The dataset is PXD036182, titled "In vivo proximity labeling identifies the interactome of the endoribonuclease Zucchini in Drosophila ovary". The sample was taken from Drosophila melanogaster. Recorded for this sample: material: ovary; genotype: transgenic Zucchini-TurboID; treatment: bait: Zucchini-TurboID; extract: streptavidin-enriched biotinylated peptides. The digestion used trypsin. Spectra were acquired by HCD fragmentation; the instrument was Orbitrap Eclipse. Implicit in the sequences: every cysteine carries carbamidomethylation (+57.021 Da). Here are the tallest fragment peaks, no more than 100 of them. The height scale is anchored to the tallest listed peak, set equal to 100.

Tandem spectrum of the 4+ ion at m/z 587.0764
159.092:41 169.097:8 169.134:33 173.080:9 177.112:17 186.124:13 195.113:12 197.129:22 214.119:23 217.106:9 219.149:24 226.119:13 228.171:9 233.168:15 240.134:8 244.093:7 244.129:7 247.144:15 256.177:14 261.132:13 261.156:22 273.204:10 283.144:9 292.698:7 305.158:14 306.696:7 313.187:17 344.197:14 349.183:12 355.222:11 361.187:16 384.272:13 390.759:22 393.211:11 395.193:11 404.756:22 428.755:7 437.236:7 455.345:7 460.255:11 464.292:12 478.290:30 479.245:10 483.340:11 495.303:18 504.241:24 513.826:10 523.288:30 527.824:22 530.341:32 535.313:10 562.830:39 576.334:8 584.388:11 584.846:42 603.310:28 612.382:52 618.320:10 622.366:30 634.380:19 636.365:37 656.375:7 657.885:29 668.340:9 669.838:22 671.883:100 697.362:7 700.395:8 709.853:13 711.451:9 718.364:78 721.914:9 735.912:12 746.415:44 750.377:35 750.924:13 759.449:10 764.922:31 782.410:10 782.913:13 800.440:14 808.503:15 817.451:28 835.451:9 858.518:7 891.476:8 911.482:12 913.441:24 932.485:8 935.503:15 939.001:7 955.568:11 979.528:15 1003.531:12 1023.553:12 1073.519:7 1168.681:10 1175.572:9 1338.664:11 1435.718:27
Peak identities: y5+ at 530.34 | y7+ at 746.42 | y8+ at 817.45 | y9+ at 1003.53 | y12++ at 668.34 | b10++ at 562.83 | b11++ at 636.37 | b12++ at 671.88 | b13++ at 764.92 | b14++ at 800.44 | b4-NH3++ at 219.15 | b15-NH3++ at 835.45 | imm(W) at 159.09
Candidates:
1. LRALRLETGNFAWASEGVARK - 90%
Precursor error: +0.0 ppm
Explained intensity: 24%
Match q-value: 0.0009
Order not fixed by the main ion series: L1-G9, S15-E16, G17-K21
Probably mixed in: RVKVEPVFVNVVKPPAEKYFVNENK, charge 5, m/z 586.73; its peaks: b2+ at 256.18 | y2+ at 261.16 | b3+ at 384.27 | b4+ at 483.34 | y4+ at 504.24 | y5+ at 603.31 | b5+ at 612.38 | y6+ at 750.38 | b7+ at 808.50 | y7+ at 913.44 | b8+ at 955.57 | b10+ at 1168.68 | y11+ at 1338.66 | y12+ at 1435.72